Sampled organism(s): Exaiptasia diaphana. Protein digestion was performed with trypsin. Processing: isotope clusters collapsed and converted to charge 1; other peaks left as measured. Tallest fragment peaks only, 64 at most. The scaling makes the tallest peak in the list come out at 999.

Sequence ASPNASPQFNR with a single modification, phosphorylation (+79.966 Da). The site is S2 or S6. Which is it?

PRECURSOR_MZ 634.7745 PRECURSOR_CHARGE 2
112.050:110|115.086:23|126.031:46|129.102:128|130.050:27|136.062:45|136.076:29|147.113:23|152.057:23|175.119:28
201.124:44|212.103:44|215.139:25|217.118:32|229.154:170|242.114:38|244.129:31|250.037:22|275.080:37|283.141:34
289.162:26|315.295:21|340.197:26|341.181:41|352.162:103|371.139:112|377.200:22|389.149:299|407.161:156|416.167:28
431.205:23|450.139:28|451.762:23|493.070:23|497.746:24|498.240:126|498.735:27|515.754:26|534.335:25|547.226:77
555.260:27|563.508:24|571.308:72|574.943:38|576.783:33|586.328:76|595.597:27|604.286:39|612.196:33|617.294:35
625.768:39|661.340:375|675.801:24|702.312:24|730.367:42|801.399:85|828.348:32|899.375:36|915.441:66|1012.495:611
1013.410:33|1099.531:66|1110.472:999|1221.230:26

The ions y7 at 899.375, y8 at 1013.410 and y9 at 1110.472 fit S6 and not S2. The site is S6, that is, ASPNAS[Phospho]PQFNR.

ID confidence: 0.99
Peak annotations:
175.119 → y1
289.162 → y2
661.340 → y5
828.348 → y6
899.375 → y7
1013.410 → y8
1110.472 → y9
730.367 → y6-H3PO4
801.399 → y7-H3PO4
915.441 → y8-H3PO4
1012.495 → y9-H3PO4
547.226 → y9-NH3++
1099.531 → y10-H3PO4
352.162 → b4-H2O
625.768 → prec-H2O++
212.103 → internal PN
283.141 → internal PNA
450.139 → internal PNAS[Phospho]